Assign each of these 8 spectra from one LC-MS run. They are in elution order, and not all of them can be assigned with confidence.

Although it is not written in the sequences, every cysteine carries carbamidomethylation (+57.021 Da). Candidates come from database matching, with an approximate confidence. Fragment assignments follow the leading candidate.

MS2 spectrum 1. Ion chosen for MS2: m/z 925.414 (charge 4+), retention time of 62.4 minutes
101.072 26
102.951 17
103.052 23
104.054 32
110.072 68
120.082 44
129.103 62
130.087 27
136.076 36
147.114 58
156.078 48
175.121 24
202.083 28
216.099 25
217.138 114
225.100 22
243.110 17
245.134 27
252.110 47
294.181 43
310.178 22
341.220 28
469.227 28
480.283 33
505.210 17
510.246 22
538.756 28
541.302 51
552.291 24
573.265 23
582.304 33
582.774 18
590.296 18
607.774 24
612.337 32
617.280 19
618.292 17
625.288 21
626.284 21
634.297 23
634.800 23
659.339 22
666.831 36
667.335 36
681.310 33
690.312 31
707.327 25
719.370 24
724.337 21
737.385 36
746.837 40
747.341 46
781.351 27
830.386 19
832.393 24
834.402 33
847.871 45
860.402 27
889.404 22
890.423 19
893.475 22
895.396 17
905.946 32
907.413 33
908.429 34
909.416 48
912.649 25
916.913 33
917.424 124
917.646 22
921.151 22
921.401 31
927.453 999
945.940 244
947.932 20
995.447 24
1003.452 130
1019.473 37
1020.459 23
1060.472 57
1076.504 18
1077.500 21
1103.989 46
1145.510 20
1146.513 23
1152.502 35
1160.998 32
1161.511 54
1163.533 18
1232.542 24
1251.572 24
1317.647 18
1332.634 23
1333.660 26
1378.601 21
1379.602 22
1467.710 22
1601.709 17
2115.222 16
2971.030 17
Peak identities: 147.114 is y1+, 294.181 is y2+, 737.385 is y7+, 893.475 is y8+, 1332.634 is y11+, 666.831 is y11++, 724.337 is y12++, 860.402 is y15++, 917.424 is y17++, 945.940 is y18++, 1003.452 is y19++, 1060.472 is y20++, 707.327 is y20+++, 1103.989 is y21++, 1160.998 is y22++, 245.134 is b2+, 469.227 is b4+, 582.304 is b5+, 719.370 is b6+, 834.402 is b7+, 1019.473 is b9+, 510.246 is b9++, 1076.504 is b10+, 538.756 is b10++, 1163.533 is b11+, 1378.601 is b13+, 746.837 is b14++, 129.103 is y1-H2O+, 130.087 is y1-NH3+, 908.429 is y17-H2O++, 1152.502 is y22-NH3++, 1145.510 is b11-H2O+, 1146.513 is b11-NH3+, 573.265 is b11-H2O++, 1232.542 is b12-H2O+, 617.280 is b12-NH3++, 681.310 is b13-NH3++, 781.351 is b15-H2O++, 217.138 is a2+, 921.151 is precursor-NH3++++, 202.083 is internal NS, 216.099 is internal SQ, 225.100 is internal SH, 243.110 is internal QN, 101.072 is immonium Q, 104.054 is immonium M, 110.072 is immonium H, 120.082 is immonium F, 136.076 is immonium Y, 667.335 is y11++ iso1, 747.341 is b14++ iso1, 921.401 is precursor-NH3++++ iso1, 1077.500 is b10+ iso1, 1379.602 is b13+ iso1
Likeliest peptide: MISHLHDGQGSSQNSNN(deam)GGGGSQDYFERPTSGTFK
Est. probability: 85%
Not ruled out: MISHLHDGQGSSQNSN(deam)NGGGGSQDYFERPTSGTFK, probability 5%
Monoisotopic mass: 3697.6088 Da; Protein's organism: Candida albicans

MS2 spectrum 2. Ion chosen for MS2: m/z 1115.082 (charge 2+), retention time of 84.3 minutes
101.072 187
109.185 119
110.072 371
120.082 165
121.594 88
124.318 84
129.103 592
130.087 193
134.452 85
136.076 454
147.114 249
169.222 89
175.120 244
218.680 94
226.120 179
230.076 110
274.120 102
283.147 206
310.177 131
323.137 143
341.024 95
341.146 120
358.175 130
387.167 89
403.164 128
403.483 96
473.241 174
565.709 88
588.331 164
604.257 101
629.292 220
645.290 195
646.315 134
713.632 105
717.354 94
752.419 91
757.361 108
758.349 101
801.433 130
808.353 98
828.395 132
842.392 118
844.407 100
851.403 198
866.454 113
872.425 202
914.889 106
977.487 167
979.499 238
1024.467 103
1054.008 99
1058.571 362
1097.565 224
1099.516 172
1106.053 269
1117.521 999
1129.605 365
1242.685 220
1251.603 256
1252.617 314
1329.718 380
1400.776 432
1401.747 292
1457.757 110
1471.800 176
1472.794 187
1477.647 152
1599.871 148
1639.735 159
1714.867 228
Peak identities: 175.120 is y1+, 588.331 is y4+, 801.433 is y7+, 1058.571 is y10+, 1129.605 is y11+, 1242.685 is y12+, 1329.718 is y13+, 1400.776 is y14+, 1471.800 is y15+, 1599.871 is y16+, 1714.867 is y17+, 629.292 is b6+, 757.361 is b7+, 828.395 is b8+, 1099.516 is b11+, 129.103 is a2+, 1106.053 is precursor-NH3++, 101.072 is immonium Q, 110.072 is immonium H, 136.076 is immonium Y, 1472.794 is y15+ iso1
Likeliest peptide: GVDNKDQAASIAGSIAAAHYIR isolated at M+1
Est. probability: 99%
Monoisotopic mass: 2227.1345 Da; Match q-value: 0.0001; Protein's organism: Candida albicans

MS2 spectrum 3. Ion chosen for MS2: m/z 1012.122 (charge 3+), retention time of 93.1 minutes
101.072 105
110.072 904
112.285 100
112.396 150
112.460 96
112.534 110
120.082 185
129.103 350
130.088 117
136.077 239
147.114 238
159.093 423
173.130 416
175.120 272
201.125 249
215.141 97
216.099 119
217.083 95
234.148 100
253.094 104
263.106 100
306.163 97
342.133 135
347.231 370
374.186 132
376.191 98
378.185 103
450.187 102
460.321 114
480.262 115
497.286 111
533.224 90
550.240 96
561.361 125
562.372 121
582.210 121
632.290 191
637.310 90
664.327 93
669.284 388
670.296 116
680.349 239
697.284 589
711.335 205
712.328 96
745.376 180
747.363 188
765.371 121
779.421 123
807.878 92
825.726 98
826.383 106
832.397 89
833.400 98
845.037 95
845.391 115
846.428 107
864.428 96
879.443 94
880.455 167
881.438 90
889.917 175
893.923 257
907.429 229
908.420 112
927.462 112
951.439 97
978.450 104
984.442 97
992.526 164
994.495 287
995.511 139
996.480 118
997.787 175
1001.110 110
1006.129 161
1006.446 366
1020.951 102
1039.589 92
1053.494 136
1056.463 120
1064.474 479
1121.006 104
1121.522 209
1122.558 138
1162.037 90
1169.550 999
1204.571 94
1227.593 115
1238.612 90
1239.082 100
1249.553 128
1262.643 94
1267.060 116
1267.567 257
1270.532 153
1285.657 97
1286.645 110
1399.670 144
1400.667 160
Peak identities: 175.120 is y1+, 480.262 is y4+, 680.349 is y6+, 779.421 is y7+, 880.455 is y8+, 994.495 is y9+, 1122.558 is y10+, 1399.670 is y12+, 833.400 is y14++, 951.439 is y16++, 1064.474 is y18++, 1121.006 is y19++, 1169.550 is y20++, 978.450 is y25+++, 201.125 is b2+, 697.284 is b6+, 907.429 is b8+, 1270.532 is b11+, 1020.951 is b17++, 173.130 is a2+, 1006.129 is precursor-H2O+++, 1006.446 is precursor-NH3+++, 101.072 is immonium Q, 110.072 is immonium H, 120.082 is immonium F, 136.077 is immonium Y, 1400.667 is y12+ iso1
Likeliest peptide: TVEDDHPIPEDVHENYQNTVAEFASR and a sodium ion in place of a proton (+21.982 Da), position not fixed by the fragments
Est. probability: 90%

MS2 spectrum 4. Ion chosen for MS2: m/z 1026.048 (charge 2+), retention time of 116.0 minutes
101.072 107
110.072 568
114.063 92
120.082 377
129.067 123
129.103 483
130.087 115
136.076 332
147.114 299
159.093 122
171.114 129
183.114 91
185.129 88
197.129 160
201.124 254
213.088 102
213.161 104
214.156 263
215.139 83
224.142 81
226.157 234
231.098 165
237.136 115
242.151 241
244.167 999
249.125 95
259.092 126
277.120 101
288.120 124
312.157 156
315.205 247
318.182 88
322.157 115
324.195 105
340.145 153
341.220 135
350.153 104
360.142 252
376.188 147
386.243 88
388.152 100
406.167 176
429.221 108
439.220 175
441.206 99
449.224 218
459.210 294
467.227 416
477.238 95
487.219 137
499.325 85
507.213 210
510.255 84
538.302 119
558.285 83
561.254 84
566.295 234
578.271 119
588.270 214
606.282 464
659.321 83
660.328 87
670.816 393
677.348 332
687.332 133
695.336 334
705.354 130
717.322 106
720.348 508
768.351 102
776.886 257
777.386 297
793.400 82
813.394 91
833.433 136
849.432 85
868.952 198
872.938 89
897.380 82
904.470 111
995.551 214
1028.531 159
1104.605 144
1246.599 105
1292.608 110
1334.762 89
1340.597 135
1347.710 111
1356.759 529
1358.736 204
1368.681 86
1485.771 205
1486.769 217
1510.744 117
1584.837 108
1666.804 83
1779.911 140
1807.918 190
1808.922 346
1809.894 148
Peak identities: 147.114 is y1+, 244.167 is y2+, 315.205 is y3+, 386.243 is y4+, 499.325 is y5+, 538.302 is y10++, 1356.759 is y13+, 467.227 is b4+, 566.295 is b5+, 695.336 is b6+, 1340.597 is b12+, 670.816 is b12++, 720.348 is b13++, 776.886 is b14++, 833.433 is b15++, 868.952 is b16++, 1807.918 is b17+, 904.470 is b17++, 129.103 is y1-H2O+, 130.087 is y1-NH3+, 226.157 is y2-H2O+, 312.157 is b3-H2O+, 449.224 is b4-H2O+, 201.124 is a2+, 110.072 is immonium H, 777.386 is b14++ iso1, 1808.922 is b17+ iso1
Likeliest peptide: DLTHVEPPSNIDVILAAPK, carrying a sodium ion in place of a proton (+21.982 Da) at an undetermined site
Est. probability: 90%
Protein's organism: Candida albicans

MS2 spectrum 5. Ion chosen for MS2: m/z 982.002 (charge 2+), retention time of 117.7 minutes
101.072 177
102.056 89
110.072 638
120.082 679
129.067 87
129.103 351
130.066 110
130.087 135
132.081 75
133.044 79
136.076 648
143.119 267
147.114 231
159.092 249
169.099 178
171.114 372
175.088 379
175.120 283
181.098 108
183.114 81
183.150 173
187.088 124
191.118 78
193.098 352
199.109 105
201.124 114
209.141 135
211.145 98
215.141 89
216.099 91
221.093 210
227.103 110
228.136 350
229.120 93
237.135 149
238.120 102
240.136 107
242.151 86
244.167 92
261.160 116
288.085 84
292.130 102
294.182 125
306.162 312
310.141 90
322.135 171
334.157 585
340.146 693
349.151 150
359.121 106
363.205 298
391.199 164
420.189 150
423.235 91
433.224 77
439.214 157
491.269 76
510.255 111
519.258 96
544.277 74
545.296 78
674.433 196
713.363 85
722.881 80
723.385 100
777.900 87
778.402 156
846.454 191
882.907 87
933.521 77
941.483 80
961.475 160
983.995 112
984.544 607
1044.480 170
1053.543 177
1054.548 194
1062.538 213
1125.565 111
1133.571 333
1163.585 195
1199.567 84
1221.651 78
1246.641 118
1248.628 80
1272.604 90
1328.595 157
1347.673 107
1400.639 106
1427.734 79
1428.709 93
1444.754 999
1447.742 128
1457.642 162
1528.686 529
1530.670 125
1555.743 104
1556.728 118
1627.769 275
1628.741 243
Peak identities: 175.120 is y1+, 846.454 is y7+, 961.475 is y8+, 1062.538 is y9+, 1133.571 is y10+, 1246.641 is y11+, 1444.754 is y13+, 722.881 is y13++, 171.114 is b2+, 228.136 is b3+, 391.199 is b4+, 519.258 is b5+, 1427.734 is y13-NH3+, 777.900 is y14-H2O++, 778.402 is y14-NH3++, 143.119 is a2+, 363.205 is a4+, 349.151 is internal GYQ, 101.072 is immonium Q, 102.056 is immonium E, 136.076 is immonium Y, 723.385 is y13++ iso1
Likeliest peptide: AVGYQPTLATDMGLLQER
Est. probability: 99%
Monoisotopic mass: 1961.9881 Da; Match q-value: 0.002; Protein's organism: Candida albicans

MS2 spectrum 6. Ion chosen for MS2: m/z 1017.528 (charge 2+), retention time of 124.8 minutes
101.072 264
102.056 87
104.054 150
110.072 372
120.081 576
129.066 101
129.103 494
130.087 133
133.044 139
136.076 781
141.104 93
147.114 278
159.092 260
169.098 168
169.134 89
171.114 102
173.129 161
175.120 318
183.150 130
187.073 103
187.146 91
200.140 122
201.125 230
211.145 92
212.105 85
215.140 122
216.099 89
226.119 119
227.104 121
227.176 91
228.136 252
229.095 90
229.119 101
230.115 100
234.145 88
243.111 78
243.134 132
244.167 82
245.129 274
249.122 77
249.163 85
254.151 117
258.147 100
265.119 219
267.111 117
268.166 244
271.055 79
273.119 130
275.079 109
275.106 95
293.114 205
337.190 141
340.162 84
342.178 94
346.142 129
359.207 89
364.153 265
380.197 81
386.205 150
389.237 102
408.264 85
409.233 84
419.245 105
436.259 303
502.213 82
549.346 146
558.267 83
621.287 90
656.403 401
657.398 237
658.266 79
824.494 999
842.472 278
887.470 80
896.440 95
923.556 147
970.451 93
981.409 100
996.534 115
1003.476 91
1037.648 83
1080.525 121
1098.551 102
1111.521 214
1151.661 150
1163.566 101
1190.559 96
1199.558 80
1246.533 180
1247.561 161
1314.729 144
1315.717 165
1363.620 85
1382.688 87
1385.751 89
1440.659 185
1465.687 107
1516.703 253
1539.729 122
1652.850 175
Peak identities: 147.114 is y1+, 389.237 is y3+, 656.403 is y6+, 824.494 is y8+, 923.556 is y9+, 1151.661 is y11+, 1314.729 is y12+, 1385.751 is y13+, 228.136 is b2+, 342.178 is b3+, 502.213 is b4+, 129.103 is y1-H2O+, 130.087 is y1-NH3+, 258.147 is y2-H2O+, 200.140 is a2+, 268.166 is internal VPA, 337.190 is internal PAPA, 436.259 is internal PAPAV, 102.056 is immonium E, 120.081 is immonium F, 133.044 is immonium C(cam), 136.076 is immonium Y
Likeliest peptide: LNNCFAYDLVPAPAVIEK
Est. probability: 99%
Monoisotopic mass: 2033.0292 Da; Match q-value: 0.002; Protein's organism: Candida albicans

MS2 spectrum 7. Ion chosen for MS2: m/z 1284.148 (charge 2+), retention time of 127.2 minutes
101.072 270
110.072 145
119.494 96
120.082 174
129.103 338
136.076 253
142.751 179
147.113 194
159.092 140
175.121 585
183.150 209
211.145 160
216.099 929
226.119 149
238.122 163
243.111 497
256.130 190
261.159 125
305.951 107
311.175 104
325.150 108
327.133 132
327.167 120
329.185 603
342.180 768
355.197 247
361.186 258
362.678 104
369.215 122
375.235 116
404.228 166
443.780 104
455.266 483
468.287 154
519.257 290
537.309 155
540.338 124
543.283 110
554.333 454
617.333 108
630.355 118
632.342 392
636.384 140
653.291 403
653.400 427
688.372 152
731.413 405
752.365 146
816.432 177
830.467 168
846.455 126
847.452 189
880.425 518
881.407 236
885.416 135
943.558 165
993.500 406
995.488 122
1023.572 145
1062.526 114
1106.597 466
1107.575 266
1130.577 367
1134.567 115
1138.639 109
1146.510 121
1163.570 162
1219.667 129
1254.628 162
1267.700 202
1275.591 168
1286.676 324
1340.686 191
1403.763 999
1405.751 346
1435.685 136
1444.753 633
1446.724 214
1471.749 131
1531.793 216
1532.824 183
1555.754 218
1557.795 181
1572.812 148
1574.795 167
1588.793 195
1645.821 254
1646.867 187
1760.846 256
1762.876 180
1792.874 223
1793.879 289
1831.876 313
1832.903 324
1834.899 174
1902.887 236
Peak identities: 175.121 is y1+, 361.186 is y3+, 653.291 is y5+, 752.365 is y6+, 880.425 is y7+, 993.500 is y8+, 1106.597 is y9+, 1403.763 is y12+, 1532.824 is y13+, 1646.867 is y14+, 1832.903 is y16+, 216.099 is b2+, 329.185 is b3+, 1574.795 is b15+, 311.175 is b3-H2O+, 1146.510 is b11-H2O+, 101.072 is immonium Q, 120.082 is immonium F, 136.076 is immonium Y
Likeliest peptide: SQIFSTAADNQ(deam)PTVLIQVYEGER
Est. probability: 65%
Not ruled out: SQIFSTAADN(deam)QPTVLIQVYEGER, probability 30%; SQIFSTAADNQPTVLIQVYEGER isolated at M+1, probability 5%
Protein's organism: Candida albicans

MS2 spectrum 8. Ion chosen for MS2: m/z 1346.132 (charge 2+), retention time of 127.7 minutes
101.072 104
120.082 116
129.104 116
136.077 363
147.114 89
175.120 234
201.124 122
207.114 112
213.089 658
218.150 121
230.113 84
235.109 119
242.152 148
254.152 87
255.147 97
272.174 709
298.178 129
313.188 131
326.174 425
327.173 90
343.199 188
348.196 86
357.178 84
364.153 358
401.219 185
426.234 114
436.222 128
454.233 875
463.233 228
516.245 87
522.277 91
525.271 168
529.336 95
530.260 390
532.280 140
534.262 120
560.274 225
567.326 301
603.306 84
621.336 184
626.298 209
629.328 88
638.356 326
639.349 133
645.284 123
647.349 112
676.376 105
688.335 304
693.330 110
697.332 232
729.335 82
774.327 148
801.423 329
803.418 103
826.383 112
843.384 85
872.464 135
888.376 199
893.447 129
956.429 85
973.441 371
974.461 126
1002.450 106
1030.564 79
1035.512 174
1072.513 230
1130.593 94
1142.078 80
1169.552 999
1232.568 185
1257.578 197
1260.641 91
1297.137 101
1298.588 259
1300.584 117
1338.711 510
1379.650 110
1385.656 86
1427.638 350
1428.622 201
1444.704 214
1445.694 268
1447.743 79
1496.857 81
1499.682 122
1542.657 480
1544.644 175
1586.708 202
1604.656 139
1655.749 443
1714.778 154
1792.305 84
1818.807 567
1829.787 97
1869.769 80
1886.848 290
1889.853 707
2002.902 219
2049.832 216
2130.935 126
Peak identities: 175.120 is y1+, 272.174 is y2+, 401.219 is y3+, 530.260 is y4+, 645.284 is y5+, 774.327 is y6+, 888.376 is y7+, 1072.513 is y9+, 1169.552 is y10+, 1298.588 is y11+, 1427.638 is y12+, 1542.657 is y13+, 1655.749 is y14+, 1818.807 is y15+, 1889.853 is y16+, 2002.902 is y17+, 235.109 is b2+, 560.274 is b5+, 688.335 is b6+, 801.423 is b7+, 872.464 is b8+, 1035.512 is b9+, 255.147 is y2-NH3+, 1130.593 is b10-H2O+, 207.114 is a2+, 532.280 is a5+, 313.188 is internal QIA, 326.174 is internal PDL, 348.196 is internal IAY, 357.178 is internal DLQ, 454.233 is internal PDLQ, 525.271 is internal PALNE, 638.356 is internal PDLQIA, 101.072 is immonium Q, 136.077 is immonium Y
Likeliest peptide: AYPDLQIAYLDEEPALNEDEEPR isolated at M+1
Est. probability: 99%
Monoisotopic mass: 2689.2395 Da; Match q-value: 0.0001; Protein's organism: Candida albicans

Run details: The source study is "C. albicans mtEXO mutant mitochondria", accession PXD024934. Species of origin: Candida albicans. Recorded for this sample: material: isolated mitochondria; extract: FASP trypsin digest. Proteolysis: trypsin. Acquired on LTQ Orbitrap Elite with HCD.